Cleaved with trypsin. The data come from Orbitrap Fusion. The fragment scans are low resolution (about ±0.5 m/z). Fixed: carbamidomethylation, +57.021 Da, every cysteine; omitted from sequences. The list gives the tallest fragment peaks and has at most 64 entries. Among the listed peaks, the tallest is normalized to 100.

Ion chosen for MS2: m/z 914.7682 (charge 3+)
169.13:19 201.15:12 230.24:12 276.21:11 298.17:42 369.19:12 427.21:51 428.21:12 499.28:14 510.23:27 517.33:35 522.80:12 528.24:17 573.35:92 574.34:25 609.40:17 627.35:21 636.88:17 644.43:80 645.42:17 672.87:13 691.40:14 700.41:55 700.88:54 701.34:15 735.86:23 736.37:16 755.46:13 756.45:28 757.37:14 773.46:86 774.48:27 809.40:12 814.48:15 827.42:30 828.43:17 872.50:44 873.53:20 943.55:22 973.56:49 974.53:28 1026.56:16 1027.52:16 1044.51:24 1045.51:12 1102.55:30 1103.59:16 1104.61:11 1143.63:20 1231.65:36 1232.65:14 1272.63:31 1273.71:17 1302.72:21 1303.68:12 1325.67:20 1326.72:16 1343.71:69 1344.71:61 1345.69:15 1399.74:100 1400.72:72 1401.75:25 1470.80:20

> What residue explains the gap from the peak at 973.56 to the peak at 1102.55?
The peaks are 128.99 apart, matching glutamate (E) with residue mass 129.04.

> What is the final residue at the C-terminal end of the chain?
K, lysine.

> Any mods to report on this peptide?
Negative.

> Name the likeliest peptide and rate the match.
TKSEAPAEETVEAPAEETVEAPAEEK
Confidence: 99%

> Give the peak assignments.
230.24: b(2) | 276.21: y(2) | 499.28: b(5)-H2O | 517.33: b(5) | 522.80: b(10)++ | 573.35: y(5) | 574.34: y(5) iso1 | 627.35: y(6)-NH3 | 636.88: b(12)++ | 644.43: y(6) | 645.42: y(6) iso1 | 691.40: y(13)-H2O++ | 700.41: y(13)++ | 735.86: y(14)++ | 755.46: y(7)-H2O | 756.45: b(15)++ or y(7)-NH3 | 773.46: y(7) | 774.48: y(7) iso1 | 814.48: b(8) | 872.50: y(8) | 873.53: y(8) iso1 | 943.55: b(9) | 973.56: y(9) | 974.53: y(9) iso1 | 1026.56: b(10)-H2O | 1027.52: b(10)-NH3 | 1044.51: b(10) | 1045.51: b(10) iso1 | 1102.55: y(10) | 1103.59: y(10) iso1 | 1143.63: b(11) | 1231.65: y(11) | 1232.65: y(11) iso1 | 1272.63: b(12) | 1273.71: b(12) iso1 | 1302.72: y(12) | 1303.68: y(12) iso1 | 1325.67: b(13)-H2O | 1326.72: b(13)-H2O iso1 | 1343.71: b(13) | 1344.71: b(13) iso1 | 1399.74: y(13) | 1400.72: y(13) iso1 | 1470.80: y(14)

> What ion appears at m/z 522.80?
The ion at m/z 522.80 is b(10)++, corresponding to the first 10 residues (TKSEAPAEET), charge 2+.

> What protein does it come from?
Small ribosomal subunit protein uS4 (rps4, A9A436), residues 167 to 192.